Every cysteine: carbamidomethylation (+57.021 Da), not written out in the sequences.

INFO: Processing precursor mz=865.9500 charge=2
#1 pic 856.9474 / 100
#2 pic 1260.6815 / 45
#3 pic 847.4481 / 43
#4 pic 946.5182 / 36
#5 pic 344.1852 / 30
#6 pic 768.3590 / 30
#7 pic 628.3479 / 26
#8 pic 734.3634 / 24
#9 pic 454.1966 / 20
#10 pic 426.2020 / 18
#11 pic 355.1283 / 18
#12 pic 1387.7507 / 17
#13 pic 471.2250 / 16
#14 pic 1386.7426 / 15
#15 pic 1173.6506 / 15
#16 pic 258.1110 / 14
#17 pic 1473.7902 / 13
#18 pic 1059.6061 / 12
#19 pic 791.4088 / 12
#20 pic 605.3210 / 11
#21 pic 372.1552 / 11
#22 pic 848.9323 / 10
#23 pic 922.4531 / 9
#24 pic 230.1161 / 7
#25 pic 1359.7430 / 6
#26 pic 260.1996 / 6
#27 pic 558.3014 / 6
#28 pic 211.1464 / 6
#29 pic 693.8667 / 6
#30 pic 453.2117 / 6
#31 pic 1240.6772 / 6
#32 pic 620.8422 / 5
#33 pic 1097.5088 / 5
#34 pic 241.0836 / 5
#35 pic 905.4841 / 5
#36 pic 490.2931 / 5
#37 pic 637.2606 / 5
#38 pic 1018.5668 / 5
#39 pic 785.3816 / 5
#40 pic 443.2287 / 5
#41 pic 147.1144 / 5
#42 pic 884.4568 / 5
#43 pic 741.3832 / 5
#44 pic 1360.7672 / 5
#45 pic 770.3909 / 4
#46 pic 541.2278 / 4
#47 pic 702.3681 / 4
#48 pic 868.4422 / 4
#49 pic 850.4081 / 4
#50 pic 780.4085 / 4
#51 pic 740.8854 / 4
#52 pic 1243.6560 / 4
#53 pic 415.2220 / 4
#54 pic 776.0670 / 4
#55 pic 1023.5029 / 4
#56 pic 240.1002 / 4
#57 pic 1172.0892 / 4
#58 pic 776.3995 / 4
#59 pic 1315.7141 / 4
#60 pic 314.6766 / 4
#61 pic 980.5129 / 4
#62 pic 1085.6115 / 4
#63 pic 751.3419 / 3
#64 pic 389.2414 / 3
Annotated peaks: 147.1144 [y1 +K]; 260.1996 [y2 +L]; 389.2414 [y3 +E]; 490.2931 [y4 +T]; 605.3210 [y5 +D]; 734.3634 [y6 +E]; 847.4481 [y7 +I]; 946.5182 [y8 +V]; 1059.6061 [y9 +L]; 1173.6506 [y10 +N]; 1260.6815 [y11 +S]; 1359.7430 [y12 +V]; 1473.7902 [y13 +N]; 258.1110 [b2 +QE]; 372.1552 [b3 +N]; 471.2250 [b4 +V]; 785.3816 [b7 +SNL]; 884.4568 [b8 +V]; 415.2220 [y7-H2O^2]; 1243.6560 [y11-NH3]; 240.1002 [b2-H2O]; 241.0836 [b2-NH3]; 355.1283 [b3-NH3]; 453.2117 [b4-H2O]; 454.1966 [b4-NH3]; 541.2278 [b5-NH3]; 768.3590 [b7-NH3]; 980.5129 [b9-NH3]; 230.1161 [a2]; 443.2287 [a4]; 856.9474 [p-H2O^2]; 344.1852 [int. TEL]
Sequence: QENVSNLVIEDTELK
ID confidence: near certain
PTMs: none | Monoisotopic mass: 1729.8734 Da | Error: +7.0 ppm | Source protein: Adenylyl cyclase-associated protein 1 (CAP1, Q01518) | Location: 334-348 | Taxon: Homo sapiens | Neutral mass: 1729.885 Da

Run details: The biological material was derived from Homo sapiens. MS2 fragmentation method: HCD.